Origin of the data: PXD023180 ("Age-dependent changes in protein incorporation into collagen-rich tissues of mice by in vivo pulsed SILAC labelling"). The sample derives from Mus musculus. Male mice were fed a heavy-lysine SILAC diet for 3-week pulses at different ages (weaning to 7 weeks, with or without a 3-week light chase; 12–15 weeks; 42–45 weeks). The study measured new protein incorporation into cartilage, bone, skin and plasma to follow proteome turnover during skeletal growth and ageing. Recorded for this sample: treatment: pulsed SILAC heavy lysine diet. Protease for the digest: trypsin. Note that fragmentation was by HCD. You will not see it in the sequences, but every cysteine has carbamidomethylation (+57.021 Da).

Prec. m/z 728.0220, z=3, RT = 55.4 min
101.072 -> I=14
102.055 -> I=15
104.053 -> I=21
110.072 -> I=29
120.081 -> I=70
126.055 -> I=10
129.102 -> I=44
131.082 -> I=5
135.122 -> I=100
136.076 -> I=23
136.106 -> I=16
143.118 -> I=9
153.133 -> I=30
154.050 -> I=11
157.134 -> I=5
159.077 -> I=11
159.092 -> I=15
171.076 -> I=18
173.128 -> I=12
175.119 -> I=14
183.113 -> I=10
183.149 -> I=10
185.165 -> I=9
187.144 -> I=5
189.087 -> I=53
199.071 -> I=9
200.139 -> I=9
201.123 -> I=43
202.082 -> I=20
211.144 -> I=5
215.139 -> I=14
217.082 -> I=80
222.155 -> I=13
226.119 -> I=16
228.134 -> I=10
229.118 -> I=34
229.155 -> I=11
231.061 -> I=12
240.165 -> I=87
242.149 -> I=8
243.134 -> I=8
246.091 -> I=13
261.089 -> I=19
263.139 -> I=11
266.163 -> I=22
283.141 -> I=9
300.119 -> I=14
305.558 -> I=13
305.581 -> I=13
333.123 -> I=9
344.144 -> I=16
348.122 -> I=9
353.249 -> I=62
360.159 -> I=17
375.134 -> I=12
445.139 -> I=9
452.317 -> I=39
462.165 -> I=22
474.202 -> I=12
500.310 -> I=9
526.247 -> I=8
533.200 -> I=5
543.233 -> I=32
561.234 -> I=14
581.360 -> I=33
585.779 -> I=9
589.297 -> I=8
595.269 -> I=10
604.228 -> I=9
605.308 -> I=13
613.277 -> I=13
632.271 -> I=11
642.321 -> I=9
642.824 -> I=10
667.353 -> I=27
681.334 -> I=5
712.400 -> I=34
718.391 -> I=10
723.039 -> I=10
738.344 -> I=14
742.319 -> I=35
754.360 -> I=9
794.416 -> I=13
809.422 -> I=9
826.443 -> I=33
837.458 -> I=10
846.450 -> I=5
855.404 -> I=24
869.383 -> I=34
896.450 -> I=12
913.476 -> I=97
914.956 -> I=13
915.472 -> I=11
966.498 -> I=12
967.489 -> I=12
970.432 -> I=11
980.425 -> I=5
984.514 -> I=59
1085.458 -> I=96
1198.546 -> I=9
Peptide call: SEMK[Label:13C(6)]MEIDDLASNMEVISK[Label:13C(6)] (99%)
Formula: C77[13C]12H152N22O34S3
Theoretical neutral mass: 2181.0406 Da
Matched intensity: 67%
Bond coverage: 16 of 18
Protein match: Myosin-1 (Myh1, Q5SX40)
Observed mass: 2181.044 Da
Identified fragments:
| m/z | ion |
|---|---|
| 102.055 | imm. E |
| 104.053 | imm. M |
| 131.082 | int AS-CO |
| 135.122 | y1-H2O |
| 136.106 | y1-NH3 |
| 153.133 | y1 |
| 159.077 | int AS |
| 173.128 | int IS-CO |
| 183.113 | int IS-H2O |
| 189.087 | a2 |
| 199.071 | b2-H2O |
| 201.123 | int IS |
| 202.082 | int SN |
| 215.139 | int EI-CO |
| 217.082 | b2 |
| 222.155 | y2-H2O |
| 229.118 | int ID |
| 231.061 | int DD |
| 240.165 | y2 |
| 243.134 | int EI |
| 246.091 | int NM |
| 261.089 | int EM |
| 266.163 | int MK[Label:13C(6)] |
| 333.123 | int SNM |
| 344.144 | int IDD |
| 348.122 | b3 |
| 353.249 | y3 |
| 360.159 | int MEV |
| 375.134 | int NME |
| 452.317 | y4 |
| 462.165 | int SNME |
| 474.202 | int NMEV |
| 526.247 | int EMK[Label:13C(6)]M |
| 543.233 | b9++ |
| 581.360 | y5 |
| 595.269 | b5-H2O |
| 613.277 | b5 |
| 712.400 | y6 |
| 742.319 | b6 |
| 809.422 | y7-NH3 |
| 826.443 | y7 |
| 855.404 | b7 |
| 896.450 | y8-NH3 |
| 913.476 | y8 |
| 966.498 | y9-H2O |
| 967.489 | y9-NH3 |
| 970.432 | b8 |
| 984.514 | y9 |
| 1085.458 | b9 |
| 1198.546 | b10 |